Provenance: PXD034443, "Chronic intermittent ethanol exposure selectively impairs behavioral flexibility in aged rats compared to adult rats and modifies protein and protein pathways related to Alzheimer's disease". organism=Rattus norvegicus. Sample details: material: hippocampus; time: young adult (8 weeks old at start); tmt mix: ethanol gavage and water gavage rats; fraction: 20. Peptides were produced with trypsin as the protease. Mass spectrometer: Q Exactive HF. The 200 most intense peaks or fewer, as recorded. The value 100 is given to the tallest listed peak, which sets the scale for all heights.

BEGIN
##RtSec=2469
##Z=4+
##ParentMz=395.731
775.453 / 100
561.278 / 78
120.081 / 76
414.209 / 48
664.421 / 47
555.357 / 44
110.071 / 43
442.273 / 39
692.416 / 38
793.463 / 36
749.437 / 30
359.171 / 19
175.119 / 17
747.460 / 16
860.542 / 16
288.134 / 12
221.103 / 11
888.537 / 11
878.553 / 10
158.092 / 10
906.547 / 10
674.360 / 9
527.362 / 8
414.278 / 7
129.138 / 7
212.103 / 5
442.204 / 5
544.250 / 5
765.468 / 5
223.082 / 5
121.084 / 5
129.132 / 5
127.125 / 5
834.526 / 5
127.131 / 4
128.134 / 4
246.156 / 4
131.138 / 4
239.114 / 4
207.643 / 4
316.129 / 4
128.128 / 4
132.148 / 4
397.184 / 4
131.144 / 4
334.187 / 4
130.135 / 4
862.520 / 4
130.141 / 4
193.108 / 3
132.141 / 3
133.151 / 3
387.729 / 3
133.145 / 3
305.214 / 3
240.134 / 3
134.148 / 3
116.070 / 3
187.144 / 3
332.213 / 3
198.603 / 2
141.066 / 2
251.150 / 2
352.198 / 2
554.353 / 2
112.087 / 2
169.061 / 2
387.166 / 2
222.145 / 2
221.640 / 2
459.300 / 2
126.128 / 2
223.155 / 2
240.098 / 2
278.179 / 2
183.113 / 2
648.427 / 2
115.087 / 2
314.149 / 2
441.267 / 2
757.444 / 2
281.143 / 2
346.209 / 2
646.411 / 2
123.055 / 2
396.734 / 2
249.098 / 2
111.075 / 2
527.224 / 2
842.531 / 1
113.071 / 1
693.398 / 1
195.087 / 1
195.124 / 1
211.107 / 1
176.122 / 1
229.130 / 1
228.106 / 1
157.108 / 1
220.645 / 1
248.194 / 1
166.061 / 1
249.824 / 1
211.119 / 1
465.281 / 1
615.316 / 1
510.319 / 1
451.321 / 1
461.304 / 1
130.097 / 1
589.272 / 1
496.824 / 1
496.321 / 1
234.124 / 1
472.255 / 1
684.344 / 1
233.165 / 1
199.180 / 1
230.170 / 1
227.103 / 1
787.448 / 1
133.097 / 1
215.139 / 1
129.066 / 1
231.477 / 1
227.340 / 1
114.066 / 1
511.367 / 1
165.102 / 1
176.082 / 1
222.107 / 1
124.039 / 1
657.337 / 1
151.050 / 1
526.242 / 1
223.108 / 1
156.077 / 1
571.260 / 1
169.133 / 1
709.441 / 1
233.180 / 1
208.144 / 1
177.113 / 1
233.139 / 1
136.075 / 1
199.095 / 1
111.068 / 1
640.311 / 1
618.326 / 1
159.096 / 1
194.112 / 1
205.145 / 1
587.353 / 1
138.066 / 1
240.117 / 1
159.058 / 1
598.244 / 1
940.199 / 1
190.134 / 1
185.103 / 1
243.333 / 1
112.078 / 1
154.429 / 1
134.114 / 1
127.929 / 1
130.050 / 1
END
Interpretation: [+304.2071]-HLHTLIFN[-17.0265]AAR
P(correct): 70%
Observed mass: 1578.895 Da
Peak annotations: 110.071 = immonium H, 111.075 = immonium H M+1, 112.078 = immonium H M+2, 112.087 = immonium R-NH3, 120.081 = immonium F, 121.084 = immonium F M+1, 126.128 = tag reporter, 127.125 = tag reporter, 127.131 = tag reporter, 128.128 = tag reporter, 128.134 = tag reporter, 129.132 = tag reporter, 129.138 = tag reporter, 130.135 = tag reporter, 130.141 = tag reporter, 131.138 = tag reporter, 131.144 = tag reporter, 132.141 = tag reporter, 132.148 = tag reporter, 133.145 = tag reporter, 133.151 = tag reporter, 134.148 = tag reporter, 141.066 = internal N[-17.0265]A-CO, 157.108 = y1-H2O, 158.092 = y1-NH3, 159.096 = y1-NH3 M+1, 169.061 = internal N[-17.0265]A, 175.119 = y1, 176.122 = y1 M+1, 187.144 = internal TL-CO, 199.095 = y4-NH3^2, 211.119 = internal HT-CO, 215.139 = internal TL, 221.103 = internal HT-H2O, 221.640 = b1^2, 222.107 = internal HT-H2O M+1, 223.155 = internal LH-CO, 229.130 = y2-NH3, 231.477 = b3^3, 239.114 = internal HT, 240.098 = internal N[-17.0265]AA, 240.117 = internal HT M+1, 246.156 = y2, 251.150 = internal LH, 278.179 = b2^2, 281.143 = y5^2, 305.214 = tag ion, 316.129 = internal FN[-17.0265]A, 334.187 = internal LHT-H2O, 352.198 = internal LHT, 387.166 = internal FN[-17.0265]AA, 414.209 = y4, 414.278 = a1, 442.273 = b1, 465.281 = internal LHTL, 510.319 = b6^2, 527.362 = a2, 544.250 = y5-NH3, 555.357 = b2, 561.278 = y5, 657.337 = y6-NH3, 664.421 = a3, 674.360 = y6, 692.416 = b3, 765.468 = a4, 775.453 = b4-H2O, 787.448 = y7, 793.463 = b4, 878.553 = a5, 888.537 = b5-H2O, 906.547 = b5